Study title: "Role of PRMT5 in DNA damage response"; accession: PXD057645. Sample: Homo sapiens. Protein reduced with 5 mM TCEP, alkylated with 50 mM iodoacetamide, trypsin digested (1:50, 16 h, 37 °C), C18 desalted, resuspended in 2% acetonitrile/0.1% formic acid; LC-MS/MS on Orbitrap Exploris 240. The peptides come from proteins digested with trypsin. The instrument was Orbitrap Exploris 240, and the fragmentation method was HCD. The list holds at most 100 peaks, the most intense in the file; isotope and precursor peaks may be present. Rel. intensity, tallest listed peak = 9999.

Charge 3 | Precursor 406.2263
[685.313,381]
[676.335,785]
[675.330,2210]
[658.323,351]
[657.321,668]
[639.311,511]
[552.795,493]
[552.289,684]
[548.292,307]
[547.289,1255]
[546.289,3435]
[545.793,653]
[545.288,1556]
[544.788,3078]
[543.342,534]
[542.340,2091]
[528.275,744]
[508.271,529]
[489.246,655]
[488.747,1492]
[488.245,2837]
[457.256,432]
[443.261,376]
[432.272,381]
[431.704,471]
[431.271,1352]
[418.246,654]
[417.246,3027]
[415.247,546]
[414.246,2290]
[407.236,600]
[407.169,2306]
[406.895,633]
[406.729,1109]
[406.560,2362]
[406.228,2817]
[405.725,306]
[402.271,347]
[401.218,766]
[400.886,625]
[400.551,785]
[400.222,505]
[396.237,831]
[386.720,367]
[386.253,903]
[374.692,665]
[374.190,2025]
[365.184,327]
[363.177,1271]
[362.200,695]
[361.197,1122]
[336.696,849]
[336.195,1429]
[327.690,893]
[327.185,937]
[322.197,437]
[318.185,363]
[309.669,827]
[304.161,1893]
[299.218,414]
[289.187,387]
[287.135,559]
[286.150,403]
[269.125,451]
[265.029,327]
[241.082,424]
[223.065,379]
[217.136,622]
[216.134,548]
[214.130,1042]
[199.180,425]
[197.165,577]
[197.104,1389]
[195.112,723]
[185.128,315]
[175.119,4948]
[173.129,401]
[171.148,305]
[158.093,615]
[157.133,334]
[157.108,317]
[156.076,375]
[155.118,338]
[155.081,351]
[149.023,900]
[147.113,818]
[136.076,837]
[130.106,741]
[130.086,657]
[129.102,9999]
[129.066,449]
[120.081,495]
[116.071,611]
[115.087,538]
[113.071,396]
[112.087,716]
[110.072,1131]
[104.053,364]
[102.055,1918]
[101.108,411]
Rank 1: GRLSKEEIER
ID confidence: 0.99
Modified residues: none
Calculated monoisotopic mass: 1215.6571 Da
Intensity explained: 46%
Bonds covered: 7 of 9
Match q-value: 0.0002
Measured neutral mass: 1215.657 Da
Fragment assignments: 175.12 is y1, 546.29 is y4, 417.25 is y3, 406.23 is parent+++, 406.56 is parent+++ isotope, 414.25 is b4, 675.33 is y5, 542.34 is b5, 102.06 is immonium E, 304.16 is y2, 336.20 is b6++, 197.10 is b2-NH3, 547.29 is y4 isotope, 214.13 is b2, 386.25 is a4, 336.70 is b6++ isotope, 396.24 is b4-H2O, 676.34 is y5 isotope, 400.55 is parent-NH3+++, 401.22 is parent-NH3+++ 2nd isotope, 528.28 is y4-H2O, 112.09 is immonium R-NH3, 657.32 is y5-H2O, 418.25 is y3 isotope, 406.90 is parent+++ 2nd isotope, 400.89 is parent-NH3+++ isotope, 158.09 is y1-NH3, 287.14 is y2-NH3, 415.25 is b4 isotope, 543.34 is b5 isotope, 400.22 is parent-H2O+++, 457.26 is b8++, 299.22 is a3, 101.11 is immonium K, 286.15 is y2-H2O, 658.32 is y5-H2O isotope, 157.11 is y1-H2O, 548.29 is y4 2nd isotope